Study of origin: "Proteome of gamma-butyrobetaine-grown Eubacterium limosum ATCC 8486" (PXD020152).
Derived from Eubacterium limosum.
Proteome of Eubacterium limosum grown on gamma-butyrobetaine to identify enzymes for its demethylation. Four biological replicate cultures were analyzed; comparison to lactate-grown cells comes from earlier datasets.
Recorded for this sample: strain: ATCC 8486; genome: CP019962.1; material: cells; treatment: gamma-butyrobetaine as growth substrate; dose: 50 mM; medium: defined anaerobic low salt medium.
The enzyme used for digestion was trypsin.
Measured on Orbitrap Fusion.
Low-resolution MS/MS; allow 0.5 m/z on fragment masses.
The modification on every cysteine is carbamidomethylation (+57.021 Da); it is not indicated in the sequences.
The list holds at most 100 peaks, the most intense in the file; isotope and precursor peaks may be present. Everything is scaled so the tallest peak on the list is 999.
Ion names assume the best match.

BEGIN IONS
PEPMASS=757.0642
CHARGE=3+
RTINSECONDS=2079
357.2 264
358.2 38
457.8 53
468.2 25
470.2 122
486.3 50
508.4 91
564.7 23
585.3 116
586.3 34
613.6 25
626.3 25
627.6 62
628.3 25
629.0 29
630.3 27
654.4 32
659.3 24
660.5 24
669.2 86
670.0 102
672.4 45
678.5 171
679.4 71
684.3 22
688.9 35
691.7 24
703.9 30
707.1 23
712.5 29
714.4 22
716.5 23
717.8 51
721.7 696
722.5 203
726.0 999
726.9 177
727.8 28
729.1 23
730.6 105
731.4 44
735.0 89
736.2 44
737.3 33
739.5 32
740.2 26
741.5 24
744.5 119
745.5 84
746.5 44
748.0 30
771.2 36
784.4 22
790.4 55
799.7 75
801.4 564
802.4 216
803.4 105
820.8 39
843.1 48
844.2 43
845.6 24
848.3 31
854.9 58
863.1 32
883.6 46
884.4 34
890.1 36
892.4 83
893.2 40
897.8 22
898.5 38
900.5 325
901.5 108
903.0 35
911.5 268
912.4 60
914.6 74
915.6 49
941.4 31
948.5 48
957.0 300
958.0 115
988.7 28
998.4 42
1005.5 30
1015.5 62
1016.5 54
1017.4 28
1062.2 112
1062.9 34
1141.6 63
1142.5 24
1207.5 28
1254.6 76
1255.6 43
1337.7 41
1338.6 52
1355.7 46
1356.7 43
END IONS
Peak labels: 357.2 (y3 +PLK) | 470.2 (y4 +L) | 630.3 (y5 +C) | 744.5 (y6 +N) | 801.4 (y7 +G) | 1015.5 (y9 +TI) | 508.4 (y9++) | 892.4 (y17++) | 486.3 (b5) | 585.3 (b6 +V) | 672.4 (b7 +S) | 1141.6 (b12) | 1254.6 (b13 +I) | 678.5 (b14++ +T) | 735.0 (b15++ +I) | 900.5 (b18++ +GNC) | 957.0 (b19++ +L) | 1062.2 (b21++ +PL) | 784.4 (y7-NH3) | 468.2 (b5-H2O) | 669.2 (b14-H2O++) | 726.0 (b15-H2O++) | 358.2 (y3 isotope) | 586.3 (b6 isotope) | 802.4 (y7 isotope) | 1142.5 (b12 isotope) | 1255.6 (b13 isotope)
Peptide call: VGDTIVSGPEADITIGNCLPLK
ID confidence: 0.99
Not ruled out: none found
Modifications: only the fixed ones | Monoisotopic mass: 2268.1671 Da | Explained intensity: 49% | Backbone bonds with an ion: 12 of 21 | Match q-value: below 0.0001 | Source protein: Large ribosomal subunit protein uL2 (rplB, A0AAC9W2M6) | Measured neutral mass: 2268.171 Da